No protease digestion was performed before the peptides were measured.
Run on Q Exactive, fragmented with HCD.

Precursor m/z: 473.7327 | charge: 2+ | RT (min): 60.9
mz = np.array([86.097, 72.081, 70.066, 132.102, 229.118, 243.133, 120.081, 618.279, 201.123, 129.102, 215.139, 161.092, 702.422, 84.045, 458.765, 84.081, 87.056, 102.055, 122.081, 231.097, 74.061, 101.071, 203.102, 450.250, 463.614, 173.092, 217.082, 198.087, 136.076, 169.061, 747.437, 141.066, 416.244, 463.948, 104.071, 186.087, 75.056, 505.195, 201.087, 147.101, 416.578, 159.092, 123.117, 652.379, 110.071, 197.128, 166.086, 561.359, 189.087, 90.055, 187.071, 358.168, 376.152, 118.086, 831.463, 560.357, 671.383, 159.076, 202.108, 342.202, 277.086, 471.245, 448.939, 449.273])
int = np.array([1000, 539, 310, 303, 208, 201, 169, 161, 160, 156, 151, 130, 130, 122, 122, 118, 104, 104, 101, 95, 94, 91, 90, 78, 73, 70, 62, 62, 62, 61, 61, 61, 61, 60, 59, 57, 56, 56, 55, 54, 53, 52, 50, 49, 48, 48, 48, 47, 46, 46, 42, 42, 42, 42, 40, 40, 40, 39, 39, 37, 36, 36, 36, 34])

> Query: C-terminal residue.
That is alanine (A).

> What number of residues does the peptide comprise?
Residues: 9.

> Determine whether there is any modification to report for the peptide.
Yes. What should be reported: oxidation on M1.

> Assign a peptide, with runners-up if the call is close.
* M(ox)EVELPAAA: 0.99

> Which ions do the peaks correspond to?
70.066 -> imm P, 72.081 -> imm V, 84.045 -> imm E-H2O, 86.097 -> imm L/I, 90.055 -> y1, 102.055 -> imm E, 161.092 -> y2, 277.086 -> b2, 342.202 -> int. VEL, 376.152 -> b3, 471.245 -> int. EVEL, 505.195 -> b4, 618.279 -> b5

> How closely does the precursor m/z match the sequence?
The calculated m/z equals 473.7311; accordingly, the error equals +3.3 ppm.